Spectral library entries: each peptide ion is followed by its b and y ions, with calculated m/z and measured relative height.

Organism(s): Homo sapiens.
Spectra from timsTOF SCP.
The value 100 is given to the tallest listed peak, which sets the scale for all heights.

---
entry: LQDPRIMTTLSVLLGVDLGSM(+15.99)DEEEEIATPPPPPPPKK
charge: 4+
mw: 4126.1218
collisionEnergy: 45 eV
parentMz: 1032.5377
peak_list:
  - [357.177, 40.4, "b3"]
  - [469.313, 49.1, "y4"]
  - [477.792, 56.5, "y9++"]
  - [585.321, 37.3, "b10++"]
  - [628.837, 66.5, "b11++"]
  - [678.371, 46.6, "b12++"]
  - [734.913, 82.0, "b13++"]
  - [819.966, 41.6, "b15++"]
  - [869.500, 60.3, "b16++"]
  - [927.014, 67.1, "b17++"]
  - [954.577, 76.4, "y9"]
  - [983.556, 41.6, "b18++"]
  - [1053.009, 61.5, "y19++"]
  - [1169.635, 45.3, "b10"]
  - [1195.575, 31.1, "y22++"]
  - [1273.620, 100.0, "y24++"]

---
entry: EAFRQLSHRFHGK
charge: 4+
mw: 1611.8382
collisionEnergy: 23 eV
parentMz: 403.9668
peak_list:
  - [341.193, 100.0, "y3"]
  - [391.214, 81.1, "y6++"]
  - [434.730, 84.7, "y7++"]
  - [488.262, 81.1, "y4"]
  - [491.272, 65.8, "y8++"]
  - [504.257, 52.2, "b4"]
  - [555.302, 91.9, "y9++"]
  - [644.363, 45.9, "y5"]
  - [781.422, 31.5, "y6"]
  - [868.454, 45.0, "y7"]

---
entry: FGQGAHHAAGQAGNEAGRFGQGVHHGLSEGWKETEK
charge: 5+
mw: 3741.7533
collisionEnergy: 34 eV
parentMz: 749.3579
peak_list:
  - [333.156, 40.6, "b3"]
  - [403.688, 40.2, "b8++"]
  - [439.207, 51.2, "b9++"]
  - [439.224, 32.0, "y7++"]
  - [503.746, 54.3, "y8++"]
  - [506.246, 100.0, "y4"]
  - [531.747, 54.7, "b11++"]
  - [547.262, 40.6, "y9++"]
  - [567.265, 39.1, "b12++"]
  - [598.273, 15.2, "b6"]
  - [700.844, 60.2, "y12++"]
  - [752.837, 10.5, "b16++"]
  - [806.369, 9.0, "b8"]
  - [877.441, 18.8, "y7"]
  - [1062.486, 7.4, "b11"]

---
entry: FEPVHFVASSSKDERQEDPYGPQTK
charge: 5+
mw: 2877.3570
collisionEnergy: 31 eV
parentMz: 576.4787
peak_list:
  - [248.160, 51.6, "y2"]
  - [374.171, 24.2, "b3"]
  - [376.219, 26.3, "y3"]
  - [473.272, 22.0, "y4"]
  - [530.293, 93.6, "y5"]
  - [693.357, 68.8, "y6"]
  - [724.344, 100.0, "y12++"]
  - [781.858, 38.7, "y13++"]
  - [790.409, 21.5, "y7"]
  - [932.937, 41.9, "y16++"]
  - [1011.972, 67.2, "y18++"]
  - [1162.537, 26.9, "y10"]

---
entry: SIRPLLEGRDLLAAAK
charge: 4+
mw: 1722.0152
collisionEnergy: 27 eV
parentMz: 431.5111
peak_list:
  - [218.150, 61.4, "y2"]
  - [357.224, 69.7, "b3"]
  - [360.224, 63.4, "y4"]
  - [454.277, 55.2, "b4"]
  - [457.775, 84.1, "y9++"]
  - [511.809, 100.0, "b9++"]
  - [522.296, 75.2, "y10++"]
  - [567.361, 60.7, "b5"]
  - [569.322, 82.1, "b10++"]
  - [625.864, 60.7, "b11++"]
  - [680.445, 42.7, "b6"]
  - [683.906, 57.2, "y13++"]
  - [717.925, 73.8, "b13++"]